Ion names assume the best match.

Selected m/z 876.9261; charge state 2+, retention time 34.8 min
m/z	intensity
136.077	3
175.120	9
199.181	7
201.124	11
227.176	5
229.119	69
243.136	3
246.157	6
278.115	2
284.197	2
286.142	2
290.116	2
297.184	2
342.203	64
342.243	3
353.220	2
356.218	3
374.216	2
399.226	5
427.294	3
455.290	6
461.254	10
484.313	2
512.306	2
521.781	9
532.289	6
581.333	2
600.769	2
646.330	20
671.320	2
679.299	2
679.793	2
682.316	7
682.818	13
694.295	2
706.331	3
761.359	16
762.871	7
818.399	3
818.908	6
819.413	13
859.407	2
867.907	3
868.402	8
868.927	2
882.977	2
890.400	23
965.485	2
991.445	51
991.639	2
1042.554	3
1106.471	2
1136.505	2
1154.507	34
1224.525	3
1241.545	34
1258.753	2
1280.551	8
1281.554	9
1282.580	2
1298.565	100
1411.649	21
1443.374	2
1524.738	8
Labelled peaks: {"175.120": "y1+", "246.157": "y2+", "374.216": "y3+", "532.289": "y5+", "646.330": "y6+", "761.359": "y7+", "890.400": "y8+", "991.445": "y9+", "1154.507": "y10+", "1241.545": "y11+", "1298.565": "y12+", "1411.649": "y13+", "706.331": "y13++", "1524.738": "y14+", "762.871": "y14++", "229.119": "b2+", "342.203": "b3+", "455.290": "b4+", "512.306": "b5+", "1136.505": "y10-H2O+", "1224.525": "y11-NH3+", "1280.551": "y12-H2O+", "581.333": "b6-H2O+", "201.124": "a2+", "427.294": "a4+", "484.313": "a5+", "199.181": "int. LL-CO", "227.176": "int. LL", "243.136": "int. EL", "284.197": "int. LLG", "356.218": "int. ELL", "136.077": "immonium Y", "1281.554": "y12-H2O+ isotope"}
Best match: VELLGSYTEDNASQAR, very strong, 99%
Modified residues: none | Molecular formula: C73H117N21O29 | Theoretical neutral mass: 1751.8326 Da | Precursor error: +2.9 ppm | From protein: Eukaryotic translation initiation factor 3 subunit M (EIF3M, Q7L2H7) | Protein's organism: Homo sapiens | Neutral mass: 1751.838 Da | Order not shown by the fragments: V1-E2, A12-S13

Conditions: Derived from Homo sapiens. Fragmentation was carried out by HCD.